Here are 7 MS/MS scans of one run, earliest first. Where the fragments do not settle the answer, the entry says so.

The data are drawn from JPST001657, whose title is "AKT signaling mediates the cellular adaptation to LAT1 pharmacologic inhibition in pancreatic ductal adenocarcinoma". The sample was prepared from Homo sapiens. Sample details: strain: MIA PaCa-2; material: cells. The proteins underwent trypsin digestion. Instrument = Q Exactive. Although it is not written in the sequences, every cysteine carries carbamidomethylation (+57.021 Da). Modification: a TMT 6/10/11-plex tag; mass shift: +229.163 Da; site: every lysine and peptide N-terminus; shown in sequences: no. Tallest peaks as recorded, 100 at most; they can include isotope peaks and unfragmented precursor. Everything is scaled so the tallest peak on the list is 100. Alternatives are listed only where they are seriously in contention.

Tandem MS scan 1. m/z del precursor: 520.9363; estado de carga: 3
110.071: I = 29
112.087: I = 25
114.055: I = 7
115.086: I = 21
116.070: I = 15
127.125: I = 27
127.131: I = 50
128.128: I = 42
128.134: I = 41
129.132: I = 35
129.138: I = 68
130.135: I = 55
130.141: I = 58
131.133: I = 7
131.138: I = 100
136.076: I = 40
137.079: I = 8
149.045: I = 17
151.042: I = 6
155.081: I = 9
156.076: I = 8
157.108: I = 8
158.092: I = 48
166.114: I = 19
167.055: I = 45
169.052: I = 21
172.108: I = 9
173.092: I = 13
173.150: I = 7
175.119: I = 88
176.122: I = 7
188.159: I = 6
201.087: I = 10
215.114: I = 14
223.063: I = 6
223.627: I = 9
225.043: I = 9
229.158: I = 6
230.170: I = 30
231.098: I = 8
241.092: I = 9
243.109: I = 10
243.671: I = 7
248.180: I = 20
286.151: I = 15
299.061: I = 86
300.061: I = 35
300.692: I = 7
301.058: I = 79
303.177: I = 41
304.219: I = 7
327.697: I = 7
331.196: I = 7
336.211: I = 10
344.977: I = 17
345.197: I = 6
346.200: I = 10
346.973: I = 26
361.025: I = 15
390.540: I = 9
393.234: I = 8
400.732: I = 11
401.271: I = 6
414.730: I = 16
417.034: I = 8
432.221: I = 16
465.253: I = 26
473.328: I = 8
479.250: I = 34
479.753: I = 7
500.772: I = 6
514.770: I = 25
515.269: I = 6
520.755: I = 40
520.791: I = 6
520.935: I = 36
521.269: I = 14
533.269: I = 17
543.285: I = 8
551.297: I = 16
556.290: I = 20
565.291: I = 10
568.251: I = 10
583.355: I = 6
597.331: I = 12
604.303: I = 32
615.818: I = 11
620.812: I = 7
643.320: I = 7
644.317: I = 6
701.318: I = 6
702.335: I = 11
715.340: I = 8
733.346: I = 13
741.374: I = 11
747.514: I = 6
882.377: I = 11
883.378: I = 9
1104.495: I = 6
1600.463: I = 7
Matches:
#1 GR(+14.02)GGGAEEATEAGR, 0.75
#2 GRGGGAE(+14.02)EATEAGR, 0.10
Taxon: Homo sapiens
What each peak is, assuming the first: imm. R-NH3 at 112.087, tag reporter at 127.125, tag reporter at 127.131, tag reporter at 128.128, tag reporter at 128.134, tag reporter at 129.132, tag reporter at 129.138, tag reporter at 130.135, tag reporter at 130.141, tag reporter at 131.133, tag reporter at 131.138, y1-H2O at 157.108, y1-NH3 at 158.092, y1 at 175.119, y1 M+1 at 176.122, y2-NH3 at 215.114, b2^2 at 229.158, intact tag at 230.170, internal GGGA at 243.109, y3-NH3 at 286.151, y3 at 303.177, b7^2 at 414.730, y4 at 432.221, b8^2 at 479.250, b8^2 M+1 at 479.753, b9^2 at 514.770, b9^2 M+1 at 515.269, precursor^3 at 520.935, precursor^3 M+1 at 521.269, y5 at 533.269, b10-H2O^2 at 556.290, b10^2 at 565.291, y6 at 604.303, b11-H2O^2 at 620.812, y7-H2O at 715.340, y7 at 733.346, y12 at 1104.495

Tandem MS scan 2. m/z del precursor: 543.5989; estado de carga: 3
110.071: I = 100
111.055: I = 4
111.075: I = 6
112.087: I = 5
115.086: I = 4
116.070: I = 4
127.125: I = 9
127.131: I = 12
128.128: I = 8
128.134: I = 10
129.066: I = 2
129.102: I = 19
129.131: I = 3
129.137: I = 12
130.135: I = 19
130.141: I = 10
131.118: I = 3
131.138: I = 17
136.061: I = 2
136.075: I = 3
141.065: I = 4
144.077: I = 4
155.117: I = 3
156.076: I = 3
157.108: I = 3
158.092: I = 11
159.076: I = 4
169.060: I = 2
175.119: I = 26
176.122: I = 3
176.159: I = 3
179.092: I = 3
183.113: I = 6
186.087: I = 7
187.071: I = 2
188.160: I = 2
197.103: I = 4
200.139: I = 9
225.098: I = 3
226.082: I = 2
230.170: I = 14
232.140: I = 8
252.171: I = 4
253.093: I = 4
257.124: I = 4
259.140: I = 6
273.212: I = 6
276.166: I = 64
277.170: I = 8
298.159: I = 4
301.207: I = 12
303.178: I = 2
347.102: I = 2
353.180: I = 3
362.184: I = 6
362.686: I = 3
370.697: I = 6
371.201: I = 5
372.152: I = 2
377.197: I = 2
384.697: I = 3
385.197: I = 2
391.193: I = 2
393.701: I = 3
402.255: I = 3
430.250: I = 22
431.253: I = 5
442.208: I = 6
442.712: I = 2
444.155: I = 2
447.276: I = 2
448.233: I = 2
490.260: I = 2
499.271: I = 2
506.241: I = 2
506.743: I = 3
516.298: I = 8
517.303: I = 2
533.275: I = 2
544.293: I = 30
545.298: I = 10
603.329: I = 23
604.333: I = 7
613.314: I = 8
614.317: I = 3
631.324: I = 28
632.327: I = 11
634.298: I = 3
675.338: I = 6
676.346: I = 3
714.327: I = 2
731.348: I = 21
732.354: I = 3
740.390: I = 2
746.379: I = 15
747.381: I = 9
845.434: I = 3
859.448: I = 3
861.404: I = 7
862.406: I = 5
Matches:
#1 AENSHN(+0.98)AGQVDTR, 0.99
Elemental formula: C62[13C]4H106N21[15N]O26 | Explained intensity: 73% | Backbone bonds with an ion: 11 of 12 | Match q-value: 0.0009 | Taxon: Homo sapiens | Order not shown by the fragments: N3-S4
What each peak is: imm. H at 110.071, imm. H M+1 at 111.075, imm. R-NH3 at 112.087, tag reporter at 127.125, tag reporter at 127.131, tag reporter at 128.128, tag reporter at 128.134, internal AG at 129.066, tag reporter at 129.131, tag reporter at 129.137, tag reporter at 130.135, tag reporter at 130.141, tag reporter at 131.138, y1-H2O at 157.108, y1-NH3 at 158.092, internal N(+0.98)A-CO at 159.076, y1 at 175.119, y1 M+1 at 176.122, internal GQ at 186.087, internal N(+0.98)A at 187.071, internal SH-CO at 197.103, internal SH at 225.098, intact tag at 230.170, internal HN(+0.98) at 253.093, internal AGQ at 257.124, y2-NH3 at 259.140, a1 at 273.212, y2 at 276.166, y2 M+1 at 277.170, b1 at 301.207, internal N(+0.98)AGQ at 372.152, b5^2 at 384.697, b5^2 M+1 at 385.197, y3 at 391.193, a2 at 402.255, b2 at 430.250, b2 M+1 at 431.253, b6^2 at 442.208, b6^2 M+1 at 442.712, y4 at 490.260, b8^2 at 506.241, a3 at 516.298, a3 M+1 at 517.303, a4 at 603.329, a4 M+1 at 604.333, b4-H2O at 613.314, b4-H2O M+1 at 614.317, b4 at 631.324, b4 M+1 at 632.327, y6 at 675.338, y6 M+1 at 676.346, y7 at 746.379, y7 M+1 at 747.381, y8 at 861.404, y8 M+1 at 862.406

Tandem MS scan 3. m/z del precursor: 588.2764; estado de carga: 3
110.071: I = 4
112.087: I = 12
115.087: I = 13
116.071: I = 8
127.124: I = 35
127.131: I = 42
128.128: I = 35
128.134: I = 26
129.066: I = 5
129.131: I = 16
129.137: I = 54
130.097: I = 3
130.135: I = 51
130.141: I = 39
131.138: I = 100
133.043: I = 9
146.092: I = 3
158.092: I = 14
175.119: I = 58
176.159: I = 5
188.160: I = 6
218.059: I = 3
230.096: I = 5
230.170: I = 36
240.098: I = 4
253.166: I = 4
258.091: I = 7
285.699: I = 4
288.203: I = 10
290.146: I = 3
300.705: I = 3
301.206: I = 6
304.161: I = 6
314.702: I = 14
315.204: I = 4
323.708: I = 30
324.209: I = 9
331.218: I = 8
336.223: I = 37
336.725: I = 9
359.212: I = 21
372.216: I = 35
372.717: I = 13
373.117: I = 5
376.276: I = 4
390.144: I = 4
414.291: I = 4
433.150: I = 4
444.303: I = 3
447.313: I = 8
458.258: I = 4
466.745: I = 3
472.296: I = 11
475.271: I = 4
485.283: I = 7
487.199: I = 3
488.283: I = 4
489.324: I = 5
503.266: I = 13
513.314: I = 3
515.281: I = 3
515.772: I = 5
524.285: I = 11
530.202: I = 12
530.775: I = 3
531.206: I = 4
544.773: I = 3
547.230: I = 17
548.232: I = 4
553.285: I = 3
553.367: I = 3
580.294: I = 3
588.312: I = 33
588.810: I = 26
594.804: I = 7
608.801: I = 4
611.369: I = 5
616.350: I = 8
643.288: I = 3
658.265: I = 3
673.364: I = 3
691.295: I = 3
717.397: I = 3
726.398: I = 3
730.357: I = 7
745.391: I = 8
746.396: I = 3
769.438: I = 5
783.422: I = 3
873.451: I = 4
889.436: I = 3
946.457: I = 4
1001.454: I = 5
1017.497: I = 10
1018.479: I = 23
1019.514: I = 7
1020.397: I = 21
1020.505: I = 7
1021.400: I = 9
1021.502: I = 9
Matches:
#1 EIRN(+0.98)GCQQPCDR, 0.99
Elemental formula: C66[13C]4H116N23[15N]O25S2 | Explained intensity: 62% | Backbone bonds with an ion: 8 of 11 | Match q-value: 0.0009 | Taxon: Homo sapiens | Order not shown by the fragments: G5-Q7, P9-C10
What each peak is: imm. R-NH3 at 112.087, tag reporter at 127.124, tag reporter at 127.131, tag reporter at 128.128, tag reporter at 128.134, tag reporter at 129.131, tag reporter at 129.137, tag reporter at 130.135, tag reporter at 130.141, tag reporter at 131.138, imm. C(cam) at 133.043, y1-NH3 at 158.092, y1 at 175.119, intact tag at 230.170, y2 at 290.146, b3^2 at 314.702, b3^2 M+1 at 315.204, a1 at 331.218, b1 at 359.212, b4^2 at 372.216, b4^2 M+1 at 372.717, internal PCD at 373.117, y3-NH3 at 433.150, a2 at 444.303, b2 at 472.296, y4-NH3 at 530.202, y4-NH3 M+1 at 531.206, b7^2 at 544.773, y4 at 547.230, y4 M+1 at 548.232, b8^2 at 608.801, b3-NH3 at 611.369, y5-NH3 at 658.265, b4-NH3 at 726.398, b5-NH3 at 783.422, y8 at 1020.397, y8 M+1 at 1021.400

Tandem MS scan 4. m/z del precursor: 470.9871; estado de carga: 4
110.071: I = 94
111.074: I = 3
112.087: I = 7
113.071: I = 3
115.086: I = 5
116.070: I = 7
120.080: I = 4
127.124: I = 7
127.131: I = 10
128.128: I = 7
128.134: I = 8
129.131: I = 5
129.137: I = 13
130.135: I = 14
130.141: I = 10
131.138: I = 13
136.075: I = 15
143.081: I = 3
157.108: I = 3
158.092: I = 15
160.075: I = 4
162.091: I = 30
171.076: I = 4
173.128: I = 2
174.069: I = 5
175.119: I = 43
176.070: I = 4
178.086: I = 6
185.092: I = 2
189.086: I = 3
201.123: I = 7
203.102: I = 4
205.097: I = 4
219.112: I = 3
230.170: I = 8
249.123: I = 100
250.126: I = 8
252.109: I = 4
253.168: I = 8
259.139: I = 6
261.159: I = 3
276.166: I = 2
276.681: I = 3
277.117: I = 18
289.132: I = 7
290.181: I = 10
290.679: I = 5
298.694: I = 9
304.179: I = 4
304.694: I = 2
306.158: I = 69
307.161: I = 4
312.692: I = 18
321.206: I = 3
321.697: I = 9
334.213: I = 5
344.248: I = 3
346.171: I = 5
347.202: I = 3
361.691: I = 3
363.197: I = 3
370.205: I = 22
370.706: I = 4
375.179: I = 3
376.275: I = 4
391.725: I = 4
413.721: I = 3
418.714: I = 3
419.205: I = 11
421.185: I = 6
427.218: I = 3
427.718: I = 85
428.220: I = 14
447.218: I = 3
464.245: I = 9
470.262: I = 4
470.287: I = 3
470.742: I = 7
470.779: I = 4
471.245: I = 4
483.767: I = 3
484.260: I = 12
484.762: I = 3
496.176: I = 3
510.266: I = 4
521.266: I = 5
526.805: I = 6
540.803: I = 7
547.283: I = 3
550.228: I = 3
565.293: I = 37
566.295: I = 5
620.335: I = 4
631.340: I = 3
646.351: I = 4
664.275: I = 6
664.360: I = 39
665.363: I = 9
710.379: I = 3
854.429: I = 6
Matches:
#1 RHTDDEMTGYVATR, 0.90
Elemental formula: C75[13C]4H126N23[15N]O27S | Explained intensity: 43% | Backbone bonds with an ion: 6 of 13 | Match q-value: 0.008 | Taxon: Homo sapiens | Specificity: one end was not made by the enzyme | Order not shown by the fragments: R1-T3, E6-V11
What each peak is: imm. H at 110.071, imm. H M+1 at 111.074, imm. R-NH3 at 112.087, tag reporter at 127.124, tag reporter at 127.131, tag reporter at 128.128, tag reporter at 128.134, tag reporter at 129.131, tag reporter at 129.137, tag reporter at 130.135, tag reporter at 130.141, tag reporter at 131.138, imm. Y at 136.075, y1-H2O at 157.108, y1-NH3 at 158.092, y1 at 175.119, intact tag at 230.170, y2-NH3 at 259.139, y2 at 276.166, b3-NH3^2 at 304.179, b3^2 at 312.692, y3 at 347.202, b4-NH3^2 at 361.691, b4^2 at 370.205, b4^2 M+1 at 370.706, b5-H2O^2 at 418.714, b5-NH3^2 at 419.205, b5^2 at 427.718, b5^2 M+1 at 428.220, b5 at 854.429

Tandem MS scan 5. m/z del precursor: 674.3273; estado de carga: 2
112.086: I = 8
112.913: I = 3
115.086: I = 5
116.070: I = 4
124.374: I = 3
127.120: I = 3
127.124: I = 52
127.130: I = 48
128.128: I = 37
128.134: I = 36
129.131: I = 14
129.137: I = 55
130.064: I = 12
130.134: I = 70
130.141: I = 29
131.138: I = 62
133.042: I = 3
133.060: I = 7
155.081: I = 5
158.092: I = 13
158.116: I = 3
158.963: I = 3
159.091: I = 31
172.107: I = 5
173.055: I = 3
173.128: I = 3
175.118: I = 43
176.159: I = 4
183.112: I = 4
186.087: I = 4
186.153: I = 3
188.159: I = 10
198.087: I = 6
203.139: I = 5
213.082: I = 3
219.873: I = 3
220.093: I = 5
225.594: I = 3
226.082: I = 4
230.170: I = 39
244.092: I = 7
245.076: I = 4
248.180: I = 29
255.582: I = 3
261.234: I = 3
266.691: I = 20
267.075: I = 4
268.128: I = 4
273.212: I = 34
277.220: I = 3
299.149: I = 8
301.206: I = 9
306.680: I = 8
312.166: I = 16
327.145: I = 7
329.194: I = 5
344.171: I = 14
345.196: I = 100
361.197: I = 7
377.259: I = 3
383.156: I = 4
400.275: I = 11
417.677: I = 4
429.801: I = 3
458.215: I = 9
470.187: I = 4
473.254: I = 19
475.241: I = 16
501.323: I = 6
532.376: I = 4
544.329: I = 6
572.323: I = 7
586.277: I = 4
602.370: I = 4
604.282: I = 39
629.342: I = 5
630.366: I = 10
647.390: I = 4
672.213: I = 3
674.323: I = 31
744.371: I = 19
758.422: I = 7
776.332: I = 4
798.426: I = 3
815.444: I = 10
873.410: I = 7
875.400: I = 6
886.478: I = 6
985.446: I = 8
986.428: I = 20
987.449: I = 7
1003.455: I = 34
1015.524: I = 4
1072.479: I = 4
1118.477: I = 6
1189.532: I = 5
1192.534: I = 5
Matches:
#1 N(+0.98)QVGDENWR, 0.99
Elemental formula: C54[13C]4H87N16[15N]O20 | Explained intensity: 72% | Backbone bonds with an ion: 8 of 8 | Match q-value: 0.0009 | Taxon: Homo sapiens | Order not shown by the fragments: none
What each peak is: imm. R-NH3 at 112.086, tag reporter at 127.120, tag reporter at 127.124, tag reporter at 127.130, tag reporter at 128.128, tag reporter at 128.134, tag reporter at 129.131, tag reporter at 129.137, tag reporter at 130.134, tag reporter at 130.141, tag reporter at 131.138, y1-NH3 at 158.092, imm. W at 159.091, internal GD at 173.055, y1 at 175.118, internal EN-H2O at 226.082, intact tag at 230.170, internal EN at 244.092, internal DE at 245.076, y2-NH3 at 344.171, b1 at 345.196, y2 at 361.197, y3-NH3 at 458.215, b2 at 473.254, y3 at 475.241, a3 at 544.329, b3 at 572.323, y4-H2O at 586.277, y4 at 604.282, b4 at 629.342, precursor^2 at 674.323, b5 at 744.371, y6 at 776.332, b6 at 873.410, y7 at 875.400, y8-H2O at 985.446, y8-NH3 at 986.428, b7 at 987.449, y8 at 1003.455

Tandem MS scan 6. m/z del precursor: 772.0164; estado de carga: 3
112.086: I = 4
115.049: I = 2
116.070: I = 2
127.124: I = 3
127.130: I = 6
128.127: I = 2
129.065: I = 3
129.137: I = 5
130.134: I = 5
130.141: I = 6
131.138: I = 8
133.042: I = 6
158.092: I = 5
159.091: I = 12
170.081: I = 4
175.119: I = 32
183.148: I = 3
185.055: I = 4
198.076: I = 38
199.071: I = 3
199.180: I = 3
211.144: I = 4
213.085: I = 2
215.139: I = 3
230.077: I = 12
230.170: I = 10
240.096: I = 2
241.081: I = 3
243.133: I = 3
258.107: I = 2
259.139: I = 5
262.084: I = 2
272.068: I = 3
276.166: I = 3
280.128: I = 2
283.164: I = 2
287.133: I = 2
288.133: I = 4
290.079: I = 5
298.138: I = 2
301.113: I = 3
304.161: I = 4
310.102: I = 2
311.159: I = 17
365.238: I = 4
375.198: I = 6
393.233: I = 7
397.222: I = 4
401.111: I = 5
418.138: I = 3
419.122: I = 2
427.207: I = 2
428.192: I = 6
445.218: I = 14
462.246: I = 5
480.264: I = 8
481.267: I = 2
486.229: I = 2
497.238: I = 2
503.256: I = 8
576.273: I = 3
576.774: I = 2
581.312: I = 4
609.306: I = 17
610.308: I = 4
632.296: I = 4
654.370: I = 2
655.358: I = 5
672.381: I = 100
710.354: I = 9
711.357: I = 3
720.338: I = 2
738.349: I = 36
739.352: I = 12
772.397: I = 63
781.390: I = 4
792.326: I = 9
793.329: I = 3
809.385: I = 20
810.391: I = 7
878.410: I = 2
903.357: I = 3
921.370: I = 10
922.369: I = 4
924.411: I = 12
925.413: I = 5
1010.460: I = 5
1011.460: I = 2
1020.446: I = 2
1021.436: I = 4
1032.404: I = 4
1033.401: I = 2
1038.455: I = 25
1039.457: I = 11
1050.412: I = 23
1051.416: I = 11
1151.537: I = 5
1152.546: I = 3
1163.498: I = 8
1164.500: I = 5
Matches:
#1 YSEEAN(+0.98)NLIEECEQAER, 0.90
#2 YSEEANN(+0.98)LIEECEQAER, 0.05
Elemental formula: C92[13C]4H149N24[15N]O39S | Explained intensity: 58% | Backbone bonds with an ion: 16 of 16 | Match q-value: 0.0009 | Taxon: Homo sapiens | Order not shown by the fragments: none
What each peak is, assuming the first: imm. R-NH3 at 112.086, tag reporter at 127.124, tag reporter at 127.130, tag reporter at 128.127, tag reporter at 129.137, tag reporter at 130.134, tag reporter at 130.141, tag reporter at 131.138, imm. C(cam) at 133.042, y1-NH3 at 158.092, y1 at 175.119, internal IE-CO at 215.139, internal N(+0.98)N at 230.077, intact tag at 230.170, internal EQ-H2O at 240.096, internal IE at 243.133, internal EQ at 258.107, internal EC-CO at 262.084, internal EC-H2O at 272.068, y2-NH3 at 287.133, internal EC at 290.079, internal AN(+0.98)N at 301.113, y2 at 304.161, a1 at 365.238, y3 at 375.198, b1 at 393.233, internal EEC-H2O at 401.111, internal CEQ at 418.138, internal EEC at 419.122, b2 at 480.264, b2 M+1 at 481.267, y4-NH3 at 486.229, y4 at 503.256, a3 at 581.312, b3 at 609.306, b3 M+1 at 610.308, y5 at 632.296, a4 at 710.354, a4 M+1 at 711.357, b4-H2O at 720.338, b4 at 738.349, b4 M+1 at 739.352, a5 at 781.390, y6 at 792.326, y6 M+1 at 793.329, b5 at 809.385, b5 M+1 at 810.391, y7-H2O at 903.357, y7 at 921.370, y7 M+1 at 922.369, b6 at 924.411, b6 M+1 at 925.413, a7 at 1010.460, a7 M+1 at 1011.460, b7-H2O at 1020.446, b7-NH3 at 1021.436, y8-H2O at 1032.404, y8-H2O M+1 at 1033.401, b7 at 1038.455, b7 M+1 at 1039.457, y8 at 1050.412, y8 M+1 at 1051.416, b8 at 1151.537, b8 M+1 at 1152.546, y9 at 1163.498, y9 M+1 at 1164.500

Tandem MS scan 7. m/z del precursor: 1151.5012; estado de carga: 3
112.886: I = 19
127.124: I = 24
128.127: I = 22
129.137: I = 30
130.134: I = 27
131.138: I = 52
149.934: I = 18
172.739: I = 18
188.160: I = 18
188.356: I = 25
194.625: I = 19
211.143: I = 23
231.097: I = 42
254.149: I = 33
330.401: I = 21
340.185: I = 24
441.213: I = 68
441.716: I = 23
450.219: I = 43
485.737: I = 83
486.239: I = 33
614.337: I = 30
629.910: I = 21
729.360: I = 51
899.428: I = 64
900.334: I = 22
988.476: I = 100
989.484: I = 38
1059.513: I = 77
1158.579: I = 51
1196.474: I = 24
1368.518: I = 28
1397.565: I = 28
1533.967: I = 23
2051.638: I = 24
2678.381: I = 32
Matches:
#1 PTADDTSAAVTEEMPPLEGDDDTSRMEEVD, 0.60
What each peak is: tag reporter at 127.124, tag reporter at 128.127, tag reporter at 129.137, tag reporter at 130.134, tag reporter at 131.138, internal PL at 211.143, internal TE at 231.097, internal PLE at 340.185, b4 at 614.337, b5 at 729.360, b7-H2O at 899.428, b8 at 988.476, b8 M+1 at 989.484, b9 at 1059.513, b10 at 1158.579, y10 at 1196.474, y12 at 1368.518